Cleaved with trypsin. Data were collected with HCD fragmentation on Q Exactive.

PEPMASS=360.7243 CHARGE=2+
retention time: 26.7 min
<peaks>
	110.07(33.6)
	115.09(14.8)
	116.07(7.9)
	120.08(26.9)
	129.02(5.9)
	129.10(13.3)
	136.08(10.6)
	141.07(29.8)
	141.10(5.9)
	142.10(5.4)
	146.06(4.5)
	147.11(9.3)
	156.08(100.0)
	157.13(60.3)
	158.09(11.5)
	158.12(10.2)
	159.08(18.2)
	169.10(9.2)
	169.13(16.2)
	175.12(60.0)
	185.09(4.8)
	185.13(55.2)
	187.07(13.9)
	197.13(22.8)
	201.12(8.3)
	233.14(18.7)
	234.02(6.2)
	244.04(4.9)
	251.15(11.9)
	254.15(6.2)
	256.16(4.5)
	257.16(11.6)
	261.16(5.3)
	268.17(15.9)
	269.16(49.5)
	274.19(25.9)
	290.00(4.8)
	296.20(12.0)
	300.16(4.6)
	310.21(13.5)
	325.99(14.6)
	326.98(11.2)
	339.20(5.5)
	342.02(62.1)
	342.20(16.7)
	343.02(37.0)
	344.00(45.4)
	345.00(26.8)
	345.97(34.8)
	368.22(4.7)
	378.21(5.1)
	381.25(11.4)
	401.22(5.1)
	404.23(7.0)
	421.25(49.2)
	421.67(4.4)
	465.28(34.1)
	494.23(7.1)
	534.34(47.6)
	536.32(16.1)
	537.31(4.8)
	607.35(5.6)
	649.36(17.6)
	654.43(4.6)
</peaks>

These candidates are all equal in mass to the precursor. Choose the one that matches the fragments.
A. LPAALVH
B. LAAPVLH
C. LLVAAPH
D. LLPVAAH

B, sequence LAAPVLH. Matching the b and y ions to the spectrum gives 3 for A, 9 for B, 2 for C and 2 for D.

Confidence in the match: 0.99
Annotation:
ion	m/z
Imm-H	110.07
y_1	156.08
a_2	157.13
b_2	185.13
y_4(2+)	233.14
y_2-H2O	251.15
b_3	256.16
APV internal	268.17
y_2	269.16
PVL internal	310.21
AAPV internal	339.20
y_3	368.22
APVL internal	381.25
y_4	465.28
y_5	536.32
y_6	607.35